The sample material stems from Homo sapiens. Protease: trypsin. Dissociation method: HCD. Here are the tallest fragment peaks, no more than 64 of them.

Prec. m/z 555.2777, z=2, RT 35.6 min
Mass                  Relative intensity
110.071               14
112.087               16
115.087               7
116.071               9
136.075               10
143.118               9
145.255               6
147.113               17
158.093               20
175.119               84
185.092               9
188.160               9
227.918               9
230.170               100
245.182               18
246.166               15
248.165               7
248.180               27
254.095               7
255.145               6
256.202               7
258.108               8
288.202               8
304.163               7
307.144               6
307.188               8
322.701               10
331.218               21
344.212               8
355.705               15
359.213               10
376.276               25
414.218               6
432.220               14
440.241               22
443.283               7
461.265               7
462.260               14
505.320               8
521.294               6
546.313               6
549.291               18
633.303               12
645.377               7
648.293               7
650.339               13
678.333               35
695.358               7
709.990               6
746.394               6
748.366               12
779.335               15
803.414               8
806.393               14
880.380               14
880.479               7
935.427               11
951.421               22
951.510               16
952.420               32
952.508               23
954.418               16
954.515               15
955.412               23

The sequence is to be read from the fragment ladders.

For the precursor at m/z 555.2777 in charge state 2+, the neutral mass is 1108.541 Da.

y series (read from the C-terminus; start 19.018, water plus a proton):
y1 175.119: +156.101 = R
y2 304.163: +129.044 = E
y3 432.220: +128.057 = Q
y5 648.293: +216.073 = a gap consistent with D + T, or E + S
y6 779.335: +131.042 = M
The whole peptide (MH+) lies 330.21 above the last y ion, matching T with the terminal +229.16

b ladder as read from the N-terminus, with a proton (1.007) as the base:
b1 331.218: +330.211 = T with the terminal +229.16
b2 462.260: +131.042 = M
b3 549.291: +87.031 = S
b4 678.333: +129.042 = E
b5 806.393: +128.060 = Q
b6 935.427: +129.034 = E
Step from the last b ion to MH+ less water: 156.11 = R

matched_peptide = (tmt)-TMSEQER; calculated_mass = 1108.539 Da.

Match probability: 99%
Fragment assignments:
y1: 175.119
y2: 304.163
y3: 432.220
y5: 648.293
y6: 779.335
b1: 331.218
b2: 462.260
b3: 549.291
b4: 678.333
b5: 806.393
b6: 935.427
y1-17: 158.093
a3: 521.294
a4: 650.339
imm(R-17): 112.087
tag ion: 230.170